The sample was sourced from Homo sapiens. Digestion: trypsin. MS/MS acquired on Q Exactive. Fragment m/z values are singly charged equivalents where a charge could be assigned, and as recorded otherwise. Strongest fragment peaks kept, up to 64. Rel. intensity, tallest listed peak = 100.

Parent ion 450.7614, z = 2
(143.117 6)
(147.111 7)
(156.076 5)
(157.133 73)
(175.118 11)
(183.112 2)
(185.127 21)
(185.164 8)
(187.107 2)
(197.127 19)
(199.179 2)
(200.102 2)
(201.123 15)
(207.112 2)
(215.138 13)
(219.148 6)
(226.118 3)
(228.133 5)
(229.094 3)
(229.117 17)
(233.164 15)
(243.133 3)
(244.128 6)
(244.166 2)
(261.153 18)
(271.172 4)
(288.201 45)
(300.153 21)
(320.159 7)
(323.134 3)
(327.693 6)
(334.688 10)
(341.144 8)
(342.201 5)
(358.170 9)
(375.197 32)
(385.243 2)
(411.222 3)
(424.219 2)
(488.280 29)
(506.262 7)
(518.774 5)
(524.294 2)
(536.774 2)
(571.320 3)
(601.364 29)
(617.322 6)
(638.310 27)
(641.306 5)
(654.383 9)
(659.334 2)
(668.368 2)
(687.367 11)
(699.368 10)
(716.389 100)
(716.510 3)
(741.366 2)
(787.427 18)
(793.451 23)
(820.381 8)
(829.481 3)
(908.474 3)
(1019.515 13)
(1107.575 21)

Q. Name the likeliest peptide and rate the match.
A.
- ALDLLNNK (prob. 99%)

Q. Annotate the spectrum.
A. 147.111 = y1; 157.133 = a2; 185.127 = b2; 201.123 = int LD-28; 228.133 = int LN; 229.117 = int LD; 244.128 = y2-17; 261.153 = y2; 300.153 = b3; 342.201 = int LDL; 358.170 = y3-17; 375.197 = y3; 488.280 = y4; 601.364 = y5; 699.368 = y6-17; 716.389 = y6

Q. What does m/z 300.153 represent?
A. Identity of m/z 300.153: b3 - the first 3 residues (ALD), charge 1+.